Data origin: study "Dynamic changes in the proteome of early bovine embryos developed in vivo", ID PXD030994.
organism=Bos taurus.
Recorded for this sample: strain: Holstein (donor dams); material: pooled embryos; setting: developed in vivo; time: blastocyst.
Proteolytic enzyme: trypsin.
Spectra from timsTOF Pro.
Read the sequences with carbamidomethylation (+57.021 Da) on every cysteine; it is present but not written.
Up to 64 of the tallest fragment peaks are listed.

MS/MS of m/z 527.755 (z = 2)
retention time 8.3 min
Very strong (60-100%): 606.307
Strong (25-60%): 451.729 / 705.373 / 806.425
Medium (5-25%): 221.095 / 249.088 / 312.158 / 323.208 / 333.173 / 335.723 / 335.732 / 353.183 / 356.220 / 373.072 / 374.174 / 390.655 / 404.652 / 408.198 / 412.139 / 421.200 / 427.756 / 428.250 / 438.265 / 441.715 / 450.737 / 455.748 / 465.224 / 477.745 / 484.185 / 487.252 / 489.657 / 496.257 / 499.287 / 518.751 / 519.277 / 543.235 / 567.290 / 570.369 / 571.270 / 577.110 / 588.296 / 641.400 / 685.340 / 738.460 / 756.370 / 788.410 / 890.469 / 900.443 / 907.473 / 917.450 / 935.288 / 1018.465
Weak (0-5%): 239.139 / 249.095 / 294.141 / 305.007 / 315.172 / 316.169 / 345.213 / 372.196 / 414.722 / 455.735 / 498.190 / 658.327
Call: M(ox)TTVSSVEGK
Confidence: 99%
Other candidates: nothing close
Mods: oxidation on M1
Chemical formula: C42H75N11O18S
Theoretical neutral mass: 1053.5012 Da
Explained intensity: 44%
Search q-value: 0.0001
Protein's organism: Bos taurus
Measured neutral mass: 1053.495 Da
Peak assignments: 221.095 is a2 | 249.088 is b2 | 315.172 is y3-H2O | 333.173 is y3 | 518.751 is parent-H2O 2+ | 519.277 is y5 | 588.296 is y6-H2O | 606.307 is y6 | 705.373 is y7 | 788.410 is y8-H2O | 806.425 is y8 | 907.473 is y9